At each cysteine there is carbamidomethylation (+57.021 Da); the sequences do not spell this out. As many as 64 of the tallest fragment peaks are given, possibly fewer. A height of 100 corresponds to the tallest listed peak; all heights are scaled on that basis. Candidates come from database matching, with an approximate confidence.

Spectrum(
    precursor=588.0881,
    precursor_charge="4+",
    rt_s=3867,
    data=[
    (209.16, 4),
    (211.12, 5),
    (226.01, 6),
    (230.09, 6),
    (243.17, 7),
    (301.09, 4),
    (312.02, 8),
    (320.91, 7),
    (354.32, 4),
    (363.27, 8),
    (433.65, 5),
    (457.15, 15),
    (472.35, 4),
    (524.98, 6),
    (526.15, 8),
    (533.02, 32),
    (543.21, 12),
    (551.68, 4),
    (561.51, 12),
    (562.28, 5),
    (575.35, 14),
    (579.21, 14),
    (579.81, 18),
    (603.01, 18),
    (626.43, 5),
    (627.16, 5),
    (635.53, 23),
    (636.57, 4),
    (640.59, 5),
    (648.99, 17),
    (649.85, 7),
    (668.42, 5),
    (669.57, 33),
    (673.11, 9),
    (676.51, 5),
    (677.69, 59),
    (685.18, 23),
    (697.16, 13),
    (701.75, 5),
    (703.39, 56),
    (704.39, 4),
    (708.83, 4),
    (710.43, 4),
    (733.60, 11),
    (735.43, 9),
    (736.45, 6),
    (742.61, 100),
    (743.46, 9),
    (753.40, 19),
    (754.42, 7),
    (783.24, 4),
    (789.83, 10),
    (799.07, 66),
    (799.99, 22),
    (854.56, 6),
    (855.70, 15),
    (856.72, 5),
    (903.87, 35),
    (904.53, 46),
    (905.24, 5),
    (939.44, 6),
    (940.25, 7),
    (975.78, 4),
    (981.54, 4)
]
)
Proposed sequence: NKTGAAPIIDVVRSGYYKVLGK
Confidence: 99%
Formula: C107H177N29O30 | Calculated monoisotopic mass: 2348.3216 Da | Error: +0.7 ppm | Backbone bonds with an ion: 10 of 21 | Protein: Large ribosomal subunit protein uL15 (RPL27A, P46776) | Order taken from the database: N1-K2, G4-A5, V12-R13, S14-K22
Annotated peaks:
ion	m/z
y11^2	635.53
y12^2	685.18
y12^3	457.15
y13^2	742.61
y14^2	799.07
y14^3	533.02
y15^2	855.70
y19^3	669.57
b2	243.17
b5	472.35
b6	543.21
b8	753.40
b10	981.54
b13^2	668.42
y13-H2O^2	733.60
b17^3 or y16^3	603.01
b8-H2O or b21^3	735.43
b17^2 or y16^2	903.87
b8 iso1	754.42

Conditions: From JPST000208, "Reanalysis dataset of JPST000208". The sample analysed here came from Homo sapiens. Digestion of the proteins employed trypsin. The peptides were measured on LTQ Orbitrap Velos. Fragment m/z values are accurate only to about 0.5.